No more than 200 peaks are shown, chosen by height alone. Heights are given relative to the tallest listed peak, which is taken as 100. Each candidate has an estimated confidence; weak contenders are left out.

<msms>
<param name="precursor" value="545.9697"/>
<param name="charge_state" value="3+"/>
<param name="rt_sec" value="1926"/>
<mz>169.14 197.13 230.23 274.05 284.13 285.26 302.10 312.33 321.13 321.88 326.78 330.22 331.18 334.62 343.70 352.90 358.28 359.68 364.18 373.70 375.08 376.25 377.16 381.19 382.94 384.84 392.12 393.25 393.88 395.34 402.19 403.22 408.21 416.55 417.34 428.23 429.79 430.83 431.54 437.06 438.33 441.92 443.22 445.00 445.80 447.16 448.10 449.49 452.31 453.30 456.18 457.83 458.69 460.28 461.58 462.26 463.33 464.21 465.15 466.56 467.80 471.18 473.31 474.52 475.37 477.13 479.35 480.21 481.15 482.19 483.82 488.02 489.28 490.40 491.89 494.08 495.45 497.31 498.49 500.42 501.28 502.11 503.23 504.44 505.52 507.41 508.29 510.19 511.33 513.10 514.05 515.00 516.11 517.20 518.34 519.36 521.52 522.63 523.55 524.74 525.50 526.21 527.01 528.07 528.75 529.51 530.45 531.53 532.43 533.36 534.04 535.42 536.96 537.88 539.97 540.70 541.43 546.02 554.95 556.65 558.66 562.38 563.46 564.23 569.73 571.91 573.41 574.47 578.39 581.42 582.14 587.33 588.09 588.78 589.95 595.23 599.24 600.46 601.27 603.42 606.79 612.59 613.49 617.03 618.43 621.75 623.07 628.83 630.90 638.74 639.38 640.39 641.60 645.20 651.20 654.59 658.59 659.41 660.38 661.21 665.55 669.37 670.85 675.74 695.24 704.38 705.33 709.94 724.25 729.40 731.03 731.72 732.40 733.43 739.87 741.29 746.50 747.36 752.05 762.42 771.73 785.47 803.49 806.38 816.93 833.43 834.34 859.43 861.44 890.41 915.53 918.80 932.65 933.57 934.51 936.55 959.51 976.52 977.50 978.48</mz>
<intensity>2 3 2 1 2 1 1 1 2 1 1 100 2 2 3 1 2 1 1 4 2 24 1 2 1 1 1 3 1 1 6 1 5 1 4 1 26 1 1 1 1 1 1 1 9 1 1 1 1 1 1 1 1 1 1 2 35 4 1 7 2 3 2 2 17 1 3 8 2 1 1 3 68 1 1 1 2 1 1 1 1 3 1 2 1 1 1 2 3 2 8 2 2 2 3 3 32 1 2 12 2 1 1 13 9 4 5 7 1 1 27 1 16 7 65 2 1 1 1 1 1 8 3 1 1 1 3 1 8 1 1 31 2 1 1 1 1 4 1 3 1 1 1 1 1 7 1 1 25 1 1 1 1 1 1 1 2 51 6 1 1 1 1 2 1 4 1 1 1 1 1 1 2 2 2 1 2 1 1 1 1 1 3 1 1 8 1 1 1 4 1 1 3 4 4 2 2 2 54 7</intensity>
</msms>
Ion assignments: 376.25: y1, 463.33: y2, 562.38: y3, 659.41: y4, 330.22: y4(2+), 803.49: y6, 932.65: y7, 603.42: b4, 704.38: b5, 833.43: b6, 890.41: b7, 445.80: b7(2+), 977.50: b8, 489.28: b8(2+), 587.33: b10(2+), 630.90: b11(2+), 959.51: b8-H2O, 528.75: b9-H2O(2+), 578.39: b10-H2O(2+), 539.97: p-H2O(3+), 377.16: y1 isotope, 464.21: y2 isotope, 563.46: y3 isotope, 660.38: y4 isotope, 705.33: b5 isotope, 834.34: b6 isotope, 978.48: b8 isotope
Candidate: [TMT6plex]-GTQSTEGSPVSK[TMT6plex] 0.99
Modifications: a TMT 6/10/11-plex tag on the N-terminus and a TMT 6/10/11-plex tag on K12; Calculated monoisotopic mass: 1634.8881 Da; Error: -0.5 ppm; Backbone bonds with an ion: 8 of 11; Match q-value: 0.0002; Species: Homo sapiens; Observed mass: 1634.887 Da; Order not fixed by the main ion series: G1-S4

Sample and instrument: Sample organism: Homo sapiens. Sample details: fraction: 17. The enzyme used for digestion was trypsin. Instrument used: Orbitrap Fusion Lumos. Fragmentation used: CID. The fragment scans are low resolution (about ±0.5 m/z).